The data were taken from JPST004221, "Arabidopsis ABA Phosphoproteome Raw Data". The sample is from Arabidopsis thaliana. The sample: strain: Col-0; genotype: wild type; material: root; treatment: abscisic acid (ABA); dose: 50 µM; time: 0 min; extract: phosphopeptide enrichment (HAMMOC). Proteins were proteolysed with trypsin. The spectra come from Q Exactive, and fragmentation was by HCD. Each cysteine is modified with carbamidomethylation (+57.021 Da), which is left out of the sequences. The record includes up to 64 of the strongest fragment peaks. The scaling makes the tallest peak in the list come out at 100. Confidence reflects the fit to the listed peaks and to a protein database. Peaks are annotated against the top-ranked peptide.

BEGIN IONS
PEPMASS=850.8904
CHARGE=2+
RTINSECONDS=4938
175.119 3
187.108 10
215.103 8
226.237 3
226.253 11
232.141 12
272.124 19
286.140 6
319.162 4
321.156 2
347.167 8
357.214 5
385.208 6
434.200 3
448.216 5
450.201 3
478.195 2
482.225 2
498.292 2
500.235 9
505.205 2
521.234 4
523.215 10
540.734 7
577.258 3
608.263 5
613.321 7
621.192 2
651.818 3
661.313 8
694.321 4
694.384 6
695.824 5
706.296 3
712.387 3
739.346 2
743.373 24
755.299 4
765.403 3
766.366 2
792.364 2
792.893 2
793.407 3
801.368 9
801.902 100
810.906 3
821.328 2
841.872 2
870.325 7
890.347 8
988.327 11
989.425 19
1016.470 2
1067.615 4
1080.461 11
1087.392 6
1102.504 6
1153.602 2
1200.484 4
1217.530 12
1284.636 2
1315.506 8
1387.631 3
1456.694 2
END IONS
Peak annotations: y3 +GDK 319.162, y4 +M 450.201, y5 +A 521.234, y7 +AF 739.346, y12 2+ 661.313, y14 2+ +LS(+79.97) 801.368, y13-H3PO4 2+ 695.824, b11-H3PO4 1153.602, b12-H3PO4 1284.636, b14-H3PO4 1456.694, prec-H3PO4 2+ 801.902, prec-H2O 2+ 841.872, int. VDA 286.140
Leading candidate: VLS(+79.97)PDRVDAFAMGDK
Probability: 0.99
Alternatives: none in contention
Monoisotopic mass: 1699.7641 Da | Precursor mass error: +1.3 ppm | Matched intensity: 33% | Backbone bonds with an ion: 6 of 14 | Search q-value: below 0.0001 | Observed mass: 1699.766 Da